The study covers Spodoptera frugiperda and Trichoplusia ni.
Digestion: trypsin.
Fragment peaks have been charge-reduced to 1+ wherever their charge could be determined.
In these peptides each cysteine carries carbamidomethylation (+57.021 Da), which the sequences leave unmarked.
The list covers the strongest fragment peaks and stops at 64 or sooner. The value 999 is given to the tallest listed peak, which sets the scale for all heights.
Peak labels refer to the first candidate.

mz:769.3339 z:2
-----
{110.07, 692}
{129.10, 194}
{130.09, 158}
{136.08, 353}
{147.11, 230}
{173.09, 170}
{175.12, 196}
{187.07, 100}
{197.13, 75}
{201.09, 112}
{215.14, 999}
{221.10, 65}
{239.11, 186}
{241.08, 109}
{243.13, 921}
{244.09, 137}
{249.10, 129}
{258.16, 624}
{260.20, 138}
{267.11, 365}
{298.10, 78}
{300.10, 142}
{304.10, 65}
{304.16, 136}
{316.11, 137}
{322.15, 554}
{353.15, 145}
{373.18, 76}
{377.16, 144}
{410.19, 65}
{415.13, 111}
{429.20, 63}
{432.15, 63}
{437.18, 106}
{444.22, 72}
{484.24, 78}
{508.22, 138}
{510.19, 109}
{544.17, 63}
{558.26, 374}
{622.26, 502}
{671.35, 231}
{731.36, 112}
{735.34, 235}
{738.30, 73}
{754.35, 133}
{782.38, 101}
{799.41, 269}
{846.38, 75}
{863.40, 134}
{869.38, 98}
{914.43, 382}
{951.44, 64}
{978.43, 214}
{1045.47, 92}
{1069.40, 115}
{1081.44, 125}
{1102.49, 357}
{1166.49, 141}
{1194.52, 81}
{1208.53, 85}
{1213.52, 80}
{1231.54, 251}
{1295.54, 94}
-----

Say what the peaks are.
y1 = 175.12 | a2 = 215.14 | b2 = 243.13 | y2-CH4SO = 258.16 | internal EEG-H2O = 298.10 | internal GMD = 304.10 | internal EEG = 316.11 | y2 = 322.15 | y3-CH4SO = 373.18 | b4 = 429.20 | internal GMDQ = 432.15 | y3 = 437.18 | y4-CH4SO = 444.22 | y4 = 508.22 | y5-CH4SO = 558.26 | y5 = 622.26 | y6-CH4SO = 671.35 | y6 = 735.34 | y7-CH4SO = 799.41 | y7-NH3 = 846.38 | y7 = 863.40 | y8-CH4SO = 914.43 | y8 = 978.43 | y9-CH4SO = 1045.47 | y10-CH4SO = 1102.49 | y10 = 1166.49 | y11-CH4SO = 1231.54 | y11 = 1295.54

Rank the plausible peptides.
IEEGMDQINADM[Oxidation]R (0.99)

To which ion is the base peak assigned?
Ion: a2. m/z: 215.14. Corresponds to the first 2 residues (IE), charge 1+, minus CO.

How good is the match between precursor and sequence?
Calculated m/z 769.3347 implies an error of -1.0 ppm.

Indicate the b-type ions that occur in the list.
b2 and b4.